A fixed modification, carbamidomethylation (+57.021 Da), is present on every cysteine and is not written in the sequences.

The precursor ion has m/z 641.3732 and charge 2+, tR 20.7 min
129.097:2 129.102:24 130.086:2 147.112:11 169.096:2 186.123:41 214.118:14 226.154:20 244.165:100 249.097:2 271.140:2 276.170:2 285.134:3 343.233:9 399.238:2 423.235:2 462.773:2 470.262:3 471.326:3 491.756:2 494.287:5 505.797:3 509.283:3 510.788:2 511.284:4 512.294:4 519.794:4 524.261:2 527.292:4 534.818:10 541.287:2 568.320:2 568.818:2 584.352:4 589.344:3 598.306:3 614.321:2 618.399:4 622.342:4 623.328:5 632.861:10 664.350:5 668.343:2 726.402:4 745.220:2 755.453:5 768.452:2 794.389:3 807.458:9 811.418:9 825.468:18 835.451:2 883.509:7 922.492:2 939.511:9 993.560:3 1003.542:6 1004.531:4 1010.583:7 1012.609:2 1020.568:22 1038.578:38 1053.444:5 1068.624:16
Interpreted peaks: 129.10: y1-H2O; 130.09: y1-NH3; 147.11: y1; 186.12: a2; 214.12: b2; 226.15: y2-H2O; 244.17: y2; 271.14: b3; 276.17: FK internal; 285.13: HF internal; 343.23: y3; 470.26: b8^2; 471.33: y4; 509.28: b5-H2O; 510.79: b9-H2O^2; 511.28: b9-NH3^2; 512.29: HFKV internal; 519.79: b9^2; 527.29: b5; 534.82: y9^2; 541.29: KQHF internal; 568.32: b10^2; 568.82: b10^2 M+1; 584.35: y10^2; 618.40: y5; 632.86: parent-NH3^2; 664.35: b6; 755.45: y6; 794.39: b7-NH3; 811.42: b7; 883.51: y7; 922.49: b8-NH3; 939.51: b8; 1010.58: a9; 1020.57: b9-H2O; 1038.58: b9; 1068.62: y9
Peptide matches:
1) NVGKQHFKVPK (prob. 99%)
Elemental formula: C59H96N18O14
Mass error: -2.7 ppm
Intensity explained: 80%
Backbone bonds with an ion: 10 of 10
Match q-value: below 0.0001
Source protein: 4Fe-4S ferredoxin, iron-sulfur binding domain protein (Fjoh_2539, A5FGW2)
Organism: Flavobacterium johnsoniae

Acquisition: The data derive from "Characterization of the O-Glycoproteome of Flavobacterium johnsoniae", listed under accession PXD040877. Organism(s): Flavobacterium johnsoniae UW101. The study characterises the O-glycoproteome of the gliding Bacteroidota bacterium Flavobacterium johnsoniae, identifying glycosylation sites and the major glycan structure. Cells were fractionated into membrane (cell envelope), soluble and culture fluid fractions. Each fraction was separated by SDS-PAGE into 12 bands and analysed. Cells fractionated into membrane, soluble and culture fluid; SDS-PAGE, 12 gel bands excised, in-gel trypsin digestion; label-free LC-MS/MS on Orbitrap Fusion Lumos. The sample: strain: UW101; extract: SDS-PAGE gel bands, trypsin digest. For digestion, trypsin was used. MS instrument: Orbitrap Fusion Lumos.